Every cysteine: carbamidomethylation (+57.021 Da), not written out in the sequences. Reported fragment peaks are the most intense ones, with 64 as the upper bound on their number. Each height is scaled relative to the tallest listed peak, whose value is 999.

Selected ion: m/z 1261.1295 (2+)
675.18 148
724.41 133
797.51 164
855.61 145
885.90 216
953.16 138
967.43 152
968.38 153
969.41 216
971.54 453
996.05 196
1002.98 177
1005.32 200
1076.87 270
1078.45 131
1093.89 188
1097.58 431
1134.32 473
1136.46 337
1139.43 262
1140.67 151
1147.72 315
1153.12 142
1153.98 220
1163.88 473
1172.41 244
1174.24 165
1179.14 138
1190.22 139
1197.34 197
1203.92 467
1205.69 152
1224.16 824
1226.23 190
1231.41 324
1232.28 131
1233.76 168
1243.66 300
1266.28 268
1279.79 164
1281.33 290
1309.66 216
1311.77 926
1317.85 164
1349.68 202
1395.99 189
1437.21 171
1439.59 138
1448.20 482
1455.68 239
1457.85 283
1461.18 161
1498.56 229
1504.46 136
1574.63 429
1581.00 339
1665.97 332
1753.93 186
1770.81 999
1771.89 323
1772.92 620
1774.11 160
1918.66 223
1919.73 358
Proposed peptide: VLYEVFPMSFLVEQAGGMAFTGK - 0.60
Annotated peaks: y17 at 1770.81; y17+i at 1771.89; y14 at 1455.68; y17^2 at 885.90; b15 at 1753.93; y10 at 967.43; y11-H2O at 1078.45

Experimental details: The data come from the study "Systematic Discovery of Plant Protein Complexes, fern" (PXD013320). Taxonomy: Ceratopteris richardii. Protease for the digest: trypsin. Recorded on Orbitrap Fusion. Fragments were measured at unit resolution, so match them within 0.5 m/z.